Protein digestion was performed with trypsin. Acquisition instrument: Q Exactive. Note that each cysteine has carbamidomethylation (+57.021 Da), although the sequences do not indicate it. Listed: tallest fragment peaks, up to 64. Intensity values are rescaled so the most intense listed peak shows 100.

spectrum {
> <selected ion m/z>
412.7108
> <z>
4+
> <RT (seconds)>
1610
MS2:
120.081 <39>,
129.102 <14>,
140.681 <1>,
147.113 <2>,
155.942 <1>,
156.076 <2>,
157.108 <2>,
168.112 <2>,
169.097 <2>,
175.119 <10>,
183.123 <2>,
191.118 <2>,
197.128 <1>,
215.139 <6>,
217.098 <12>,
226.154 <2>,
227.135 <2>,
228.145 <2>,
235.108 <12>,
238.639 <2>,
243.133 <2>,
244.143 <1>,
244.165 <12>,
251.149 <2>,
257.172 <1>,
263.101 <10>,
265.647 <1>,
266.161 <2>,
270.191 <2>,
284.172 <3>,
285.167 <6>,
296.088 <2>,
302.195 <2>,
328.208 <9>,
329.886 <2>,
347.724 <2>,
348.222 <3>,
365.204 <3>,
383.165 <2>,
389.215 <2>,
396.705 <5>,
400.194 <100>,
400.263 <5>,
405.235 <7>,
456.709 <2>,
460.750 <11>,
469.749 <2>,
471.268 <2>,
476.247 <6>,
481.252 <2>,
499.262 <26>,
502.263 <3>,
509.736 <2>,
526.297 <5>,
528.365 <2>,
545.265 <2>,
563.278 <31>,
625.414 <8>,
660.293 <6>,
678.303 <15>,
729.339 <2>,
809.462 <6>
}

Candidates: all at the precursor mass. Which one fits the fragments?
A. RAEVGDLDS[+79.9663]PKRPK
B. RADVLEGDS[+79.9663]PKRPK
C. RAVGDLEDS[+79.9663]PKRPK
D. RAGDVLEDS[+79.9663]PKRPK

Answer: D
b and y ions that find a matching peak: 7 for A, 7 for B, 8 for C and 10 for D.

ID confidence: confident
Fragment assignments:
* 129.102 = y1-H2O
* 147.113 = y1
* 215.139 = int. LE-CO
* 226.154 = y2-H2O
* 228.145 = b2
* 243.133 = int. LE
* 244.165 = y2
* 257.172 = a3
* 285.167 = b3
* 347.724 = y6-H3PO4^2
* 383.165 = b4-NH3
* 396.705 = y6^2
* 400.194 = b4
* 400.263 = y3
* 405.235 = y7-H3PO4^2
* 471.268 = a5
* 481.252 = b5-H2O
* 499.262 = b5
* 509.736 = y8-H2O^2
* 526.297 = y9-H3PO4^2
* 528.365 = y4
* 625.414 = y5
* 809.462 = y7-H3PO4